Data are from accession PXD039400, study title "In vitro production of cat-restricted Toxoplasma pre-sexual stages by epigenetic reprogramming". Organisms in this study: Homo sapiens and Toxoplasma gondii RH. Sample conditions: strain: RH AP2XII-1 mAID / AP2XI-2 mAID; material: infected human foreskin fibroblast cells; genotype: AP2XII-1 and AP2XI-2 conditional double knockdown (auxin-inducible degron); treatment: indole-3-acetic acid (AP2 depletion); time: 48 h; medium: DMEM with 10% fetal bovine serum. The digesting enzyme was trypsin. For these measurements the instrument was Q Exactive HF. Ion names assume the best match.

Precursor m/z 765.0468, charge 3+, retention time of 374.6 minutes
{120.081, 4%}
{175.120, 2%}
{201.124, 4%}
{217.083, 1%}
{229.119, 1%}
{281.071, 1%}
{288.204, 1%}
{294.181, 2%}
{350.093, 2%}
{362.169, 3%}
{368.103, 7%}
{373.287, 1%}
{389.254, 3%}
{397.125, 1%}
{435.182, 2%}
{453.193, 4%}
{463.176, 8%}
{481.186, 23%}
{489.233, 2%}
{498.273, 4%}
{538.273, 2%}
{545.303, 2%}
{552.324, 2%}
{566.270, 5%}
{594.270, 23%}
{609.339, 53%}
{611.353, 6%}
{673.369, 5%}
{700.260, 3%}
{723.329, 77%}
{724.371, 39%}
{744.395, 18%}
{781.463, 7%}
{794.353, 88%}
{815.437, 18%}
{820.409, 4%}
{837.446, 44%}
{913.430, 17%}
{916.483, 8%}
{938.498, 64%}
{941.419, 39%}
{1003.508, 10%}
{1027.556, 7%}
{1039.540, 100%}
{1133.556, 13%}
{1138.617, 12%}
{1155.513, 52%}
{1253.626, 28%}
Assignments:
y9 1039.540
b7 794.353
y8 938.498
y5 609.339
b10 1155.513
y7 837.446
b8 941.419
y6 724.371
y11 1253.626
b4 481.186
b5 594.270
a8 913.430
y10 1138.617
b4-H2O 463.176
b3 368.103
F immonium 120.081
a4 453.193
y7-NH3 820.409
internal SL 201.124
internal FVD 362.169
y3 389.254
y4 552.324
y1 175.120
b3-H2O 350.093
b2 281.071
internal LD 229.119
y2 288.204
Ranking:
#1 C[+39.9949]HSLIEAFVDVTTLDGYTLR: 75%
Measured neutral mass: 2292.119 Da